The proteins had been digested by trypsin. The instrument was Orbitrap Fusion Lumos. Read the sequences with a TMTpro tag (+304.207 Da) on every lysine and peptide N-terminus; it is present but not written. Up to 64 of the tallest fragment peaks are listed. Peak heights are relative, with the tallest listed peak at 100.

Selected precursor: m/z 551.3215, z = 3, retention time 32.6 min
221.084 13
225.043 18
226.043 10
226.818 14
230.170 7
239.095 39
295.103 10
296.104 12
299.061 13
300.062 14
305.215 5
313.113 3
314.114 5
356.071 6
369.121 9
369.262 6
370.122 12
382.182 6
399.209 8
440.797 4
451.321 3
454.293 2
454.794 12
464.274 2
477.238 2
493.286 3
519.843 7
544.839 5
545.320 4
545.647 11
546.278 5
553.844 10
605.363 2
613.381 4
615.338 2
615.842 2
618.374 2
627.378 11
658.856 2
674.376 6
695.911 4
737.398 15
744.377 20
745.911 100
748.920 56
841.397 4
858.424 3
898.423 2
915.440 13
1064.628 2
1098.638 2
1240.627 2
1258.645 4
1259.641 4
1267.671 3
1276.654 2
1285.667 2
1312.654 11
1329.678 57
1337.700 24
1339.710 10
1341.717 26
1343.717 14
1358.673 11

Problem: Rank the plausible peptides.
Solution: KGNPTFHSR, probability 99%

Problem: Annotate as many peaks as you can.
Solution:
tag ion	305.22
b1^2	369.26
y3-NH3	382.18
y3	399.21
b3^2	454.79
b5-H2O^2	544.84
prec-H2O^3	545.32
prec-NH3^3	545.65
y4	546.28
b5^2	553.84
b6-H2O^2	618.37
b6^2	627.38
b7^2	695.91
y6	744.38
y7-NH3	841.40
y7	858.42
y8-NH3	898.42
y8	915.44